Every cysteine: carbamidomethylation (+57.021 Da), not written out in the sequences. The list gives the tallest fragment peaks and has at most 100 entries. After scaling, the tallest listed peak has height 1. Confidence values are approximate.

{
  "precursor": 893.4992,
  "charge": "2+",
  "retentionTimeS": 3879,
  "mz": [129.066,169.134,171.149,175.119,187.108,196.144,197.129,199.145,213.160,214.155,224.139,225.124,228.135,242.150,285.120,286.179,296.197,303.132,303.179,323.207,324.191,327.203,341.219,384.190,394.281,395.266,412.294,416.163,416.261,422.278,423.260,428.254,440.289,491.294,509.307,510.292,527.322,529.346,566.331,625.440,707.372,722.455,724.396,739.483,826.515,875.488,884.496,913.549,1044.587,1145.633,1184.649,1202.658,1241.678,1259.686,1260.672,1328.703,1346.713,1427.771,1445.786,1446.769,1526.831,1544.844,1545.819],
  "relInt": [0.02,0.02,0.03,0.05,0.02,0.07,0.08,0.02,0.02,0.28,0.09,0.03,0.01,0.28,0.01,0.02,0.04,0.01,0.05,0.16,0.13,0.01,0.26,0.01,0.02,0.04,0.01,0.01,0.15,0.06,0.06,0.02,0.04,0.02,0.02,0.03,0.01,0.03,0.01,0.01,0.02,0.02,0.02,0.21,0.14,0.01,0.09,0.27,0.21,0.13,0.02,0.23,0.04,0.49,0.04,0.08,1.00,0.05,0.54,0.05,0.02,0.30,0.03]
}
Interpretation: QIVVSGGTMSSPLILQR [secure, 99%]
Species: Sordaria macrospora; Stretches of unproven order: Q1-I2, P12-L13
Identified fragments: 175.12 = y1; 303.18 = y2; 416.26 = y3; 529.35 = y4; 739.48 = y6; 826.52 = y7; 913.55 = y8; 1044.59 = y9; 1145.63 = y10; 1202.66 = y11; 1259.69 = y12; 1346.71 = y13; 1445.79 = y14; 1544.84 = y15; 242.15 = b2; 341.22 = b3; 440.29 = b4; 527.32 = b5; 722.46 = y6-17; 1184.65 = y11-18; 1241.68 = y12-18; 1328.70 = y13-18; 1427.77 = y14-18; 1526.83 = y15-18; 224.14 = b2-18; 225.12 = b2-17; 323.21 = b3-18; 324.19 = b3-17; 422.28 = b4-18; 423.26 = b4-17; 509.31 = b5-18; 510.29 = b5-17; 566.33 = b6-18; 724.40 = b8-18; 214.16 = a2; 412.29 = a4; 884.50 = p-18^2+; 171.15 = internal VV-28; 187.11 = internal VS; 199.15 = internal VV; 213.16 = internal IV; 303.13 = internal SGGT

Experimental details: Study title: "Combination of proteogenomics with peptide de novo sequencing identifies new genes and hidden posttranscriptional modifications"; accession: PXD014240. The sample derives from Sordaria macrospora. The sample: strain: R19027 (wild type); genotype: wild type; genome: PRJNA391581; material: mycelium; time: 7 days; medium: BMM liquid medium; method: trypsin digestion, pH 8. Cleavage enzyme: trypsin.